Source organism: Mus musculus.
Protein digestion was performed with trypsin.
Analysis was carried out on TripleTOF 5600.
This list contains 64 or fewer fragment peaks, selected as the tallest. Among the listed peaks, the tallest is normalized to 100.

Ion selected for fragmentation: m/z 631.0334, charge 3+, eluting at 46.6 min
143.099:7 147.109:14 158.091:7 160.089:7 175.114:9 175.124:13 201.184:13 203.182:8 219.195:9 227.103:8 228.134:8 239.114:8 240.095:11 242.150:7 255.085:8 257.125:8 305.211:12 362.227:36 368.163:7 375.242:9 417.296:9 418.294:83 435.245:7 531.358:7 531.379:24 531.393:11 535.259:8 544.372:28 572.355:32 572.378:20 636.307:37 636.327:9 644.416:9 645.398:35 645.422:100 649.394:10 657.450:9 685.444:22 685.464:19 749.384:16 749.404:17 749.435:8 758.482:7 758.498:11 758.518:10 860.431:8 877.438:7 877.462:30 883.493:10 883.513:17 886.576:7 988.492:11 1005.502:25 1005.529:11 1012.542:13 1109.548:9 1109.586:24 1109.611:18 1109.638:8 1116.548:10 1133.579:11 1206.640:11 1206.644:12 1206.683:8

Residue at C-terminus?
R (arginine).

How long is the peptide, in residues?
Residues: 13.

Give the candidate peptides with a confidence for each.
[iTRAQ8plex]-LLNIQQQLTC[Carbamidomethyl]SLR 90%

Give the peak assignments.
  158.09 y1-NH3+
  305.21 tag ion
  375.24 y3+
  418.29 b1+
  531.38 b2+
  535.26 y4+
  636.31 y5+
  645.42 b3+
  749.40 y6+
  758.50 b4+
  860.43 y7-NH3+
  877.46 y7+
  886.58 b5+
  988.49 y8-NH3+
  1005.50 y8+
  1116.55 y9-NH3+
  1133.58 y9+

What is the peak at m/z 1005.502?
The annotation at m/z 1005.502 is y8+, which stands for the last 8 residues (QQLTCSLR), charge 1+.

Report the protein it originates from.
Cytospin-B (Specc1, Q5SXY1), residues 483 to 495.